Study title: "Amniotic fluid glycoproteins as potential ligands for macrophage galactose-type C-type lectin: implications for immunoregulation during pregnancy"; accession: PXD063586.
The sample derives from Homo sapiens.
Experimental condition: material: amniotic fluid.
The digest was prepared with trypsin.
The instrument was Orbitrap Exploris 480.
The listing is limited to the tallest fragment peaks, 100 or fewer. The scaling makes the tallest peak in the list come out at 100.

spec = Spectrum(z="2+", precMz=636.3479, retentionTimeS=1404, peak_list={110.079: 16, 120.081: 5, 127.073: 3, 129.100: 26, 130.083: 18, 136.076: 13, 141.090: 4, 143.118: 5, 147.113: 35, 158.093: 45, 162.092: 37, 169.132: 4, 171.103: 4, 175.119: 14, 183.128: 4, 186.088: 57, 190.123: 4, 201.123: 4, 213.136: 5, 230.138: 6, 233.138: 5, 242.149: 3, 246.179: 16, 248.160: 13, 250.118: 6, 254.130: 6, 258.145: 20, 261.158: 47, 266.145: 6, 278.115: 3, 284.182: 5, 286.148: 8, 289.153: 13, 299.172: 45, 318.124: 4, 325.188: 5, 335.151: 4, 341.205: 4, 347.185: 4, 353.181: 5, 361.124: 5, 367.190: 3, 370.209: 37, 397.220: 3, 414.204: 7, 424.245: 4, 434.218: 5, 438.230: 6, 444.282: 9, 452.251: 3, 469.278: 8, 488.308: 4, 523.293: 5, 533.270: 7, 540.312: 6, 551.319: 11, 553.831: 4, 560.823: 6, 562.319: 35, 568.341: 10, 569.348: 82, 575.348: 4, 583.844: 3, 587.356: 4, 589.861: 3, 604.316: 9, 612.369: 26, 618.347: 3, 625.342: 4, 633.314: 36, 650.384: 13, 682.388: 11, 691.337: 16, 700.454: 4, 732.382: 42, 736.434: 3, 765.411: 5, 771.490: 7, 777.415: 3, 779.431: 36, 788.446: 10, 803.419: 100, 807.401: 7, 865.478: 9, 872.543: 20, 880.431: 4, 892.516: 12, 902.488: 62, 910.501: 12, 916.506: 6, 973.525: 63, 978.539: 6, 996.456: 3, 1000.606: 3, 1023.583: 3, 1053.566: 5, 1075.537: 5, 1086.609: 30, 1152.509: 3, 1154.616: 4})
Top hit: [Carbamidomethyl]-GALAVAVAQVC[Carbamidomethyl]R
Probability: 65%
Labelled peaks:
- 175.119: y1
- 335.151: y2
- 434.218: y3
- 633.314: y5
- 732.382: y6
- 803.419: y7
- 902.488: y8
- 973.525: y9
- 1086.609: y10
- 186.088: b2
- 299.172: b3
- 370.209: b4
- 469.278: b5
- 540.312: b6
- 318.124: y2-NH3
- 158.093: a2
- 242.149: internal AVA